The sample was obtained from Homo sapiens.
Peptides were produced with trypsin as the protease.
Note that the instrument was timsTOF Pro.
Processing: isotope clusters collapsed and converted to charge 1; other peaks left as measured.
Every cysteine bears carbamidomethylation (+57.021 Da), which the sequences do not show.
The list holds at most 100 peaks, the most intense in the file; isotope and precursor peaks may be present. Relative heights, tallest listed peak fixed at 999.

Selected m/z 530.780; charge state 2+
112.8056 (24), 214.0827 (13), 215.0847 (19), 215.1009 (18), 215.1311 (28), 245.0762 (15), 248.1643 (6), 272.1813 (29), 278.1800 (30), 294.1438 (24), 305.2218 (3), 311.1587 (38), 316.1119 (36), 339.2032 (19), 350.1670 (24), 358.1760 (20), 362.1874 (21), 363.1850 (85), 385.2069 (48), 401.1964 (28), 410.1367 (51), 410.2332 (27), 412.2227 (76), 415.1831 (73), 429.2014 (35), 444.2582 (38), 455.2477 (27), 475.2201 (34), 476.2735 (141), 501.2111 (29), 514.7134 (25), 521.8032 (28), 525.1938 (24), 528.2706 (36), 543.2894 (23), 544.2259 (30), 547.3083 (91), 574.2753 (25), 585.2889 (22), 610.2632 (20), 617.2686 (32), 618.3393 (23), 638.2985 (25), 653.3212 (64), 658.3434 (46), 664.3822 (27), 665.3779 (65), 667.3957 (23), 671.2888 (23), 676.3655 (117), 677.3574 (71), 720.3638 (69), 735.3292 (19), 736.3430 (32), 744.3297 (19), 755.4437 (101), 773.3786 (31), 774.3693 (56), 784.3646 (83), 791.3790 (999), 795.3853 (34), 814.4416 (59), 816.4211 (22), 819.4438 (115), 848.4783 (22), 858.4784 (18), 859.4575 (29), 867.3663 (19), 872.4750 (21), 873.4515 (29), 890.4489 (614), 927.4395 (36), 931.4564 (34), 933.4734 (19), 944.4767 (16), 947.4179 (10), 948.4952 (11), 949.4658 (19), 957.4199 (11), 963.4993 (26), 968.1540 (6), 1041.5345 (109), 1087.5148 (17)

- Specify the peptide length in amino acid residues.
  10 amino acid residues.

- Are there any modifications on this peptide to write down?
  None to report.

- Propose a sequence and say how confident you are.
  1. GLVDEAIDTK (99%)

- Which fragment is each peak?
  215.1009 int(VD)
245.0762 int(DE)
248.1643 y2
316.1119 int(DEA)
363.1850 y3
385.2069 b4
415.1831 int(VDEA)
429.2014 int(DEAI)
476.2735 y4
547.3083 y5
585.2889 b6
658.3434 y6-H2O
791.3790 y7
795.3853 b8-H2O
890.4489 y8

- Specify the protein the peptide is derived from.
  Vinculin (VCL, P18206), residues 711 to 720.

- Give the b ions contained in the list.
  b4 and b6.

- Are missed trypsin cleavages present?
  Missed cleavages: none.